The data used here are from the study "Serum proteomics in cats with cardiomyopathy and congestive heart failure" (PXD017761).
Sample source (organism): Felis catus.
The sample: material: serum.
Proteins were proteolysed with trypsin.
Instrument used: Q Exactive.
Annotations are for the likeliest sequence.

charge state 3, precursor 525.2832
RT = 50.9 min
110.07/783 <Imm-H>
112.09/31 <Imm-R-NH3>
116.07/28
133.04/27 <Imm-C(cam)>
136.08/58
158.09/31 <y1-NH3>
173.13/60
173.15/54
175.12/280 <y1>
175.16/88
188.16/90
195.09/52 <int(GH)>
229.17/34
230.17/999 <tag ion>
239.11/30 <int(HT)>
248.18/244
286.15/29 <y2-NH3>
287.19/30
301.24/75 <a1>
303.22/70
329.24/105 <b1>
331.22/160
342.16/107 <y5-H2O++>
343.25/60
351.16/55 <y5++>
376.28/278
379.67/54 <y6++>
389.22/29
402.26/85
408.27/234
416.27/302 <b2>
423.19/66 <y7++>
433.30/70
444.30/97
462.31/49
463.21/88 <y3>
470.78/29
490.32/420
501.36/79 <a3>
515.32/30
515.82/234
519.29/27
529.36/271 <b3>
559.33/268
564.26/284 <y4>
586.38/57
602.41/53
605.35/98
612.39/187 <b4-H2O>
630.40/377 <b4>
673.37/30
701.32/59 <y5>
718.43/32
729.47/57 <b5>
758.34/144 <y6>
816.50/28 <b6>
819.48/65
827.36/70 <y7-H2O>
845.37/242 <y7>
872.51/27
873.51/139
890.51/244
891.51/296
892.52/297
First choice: [+229.1629]-VSLTVSGHTC[+57.0215]QR - 0.99
Modifications: a TMT 6/10/11-plex tag on the N-terminus and carbamidomethylation on C10 | Monoisotopic mass: 1572.8245 Da | Precursor mass error: +2.1 ppm | Intensity explained: 54% | Species: Felis catus | Observed mass: 1572.828 Da | Order taken from the database: C10-Q11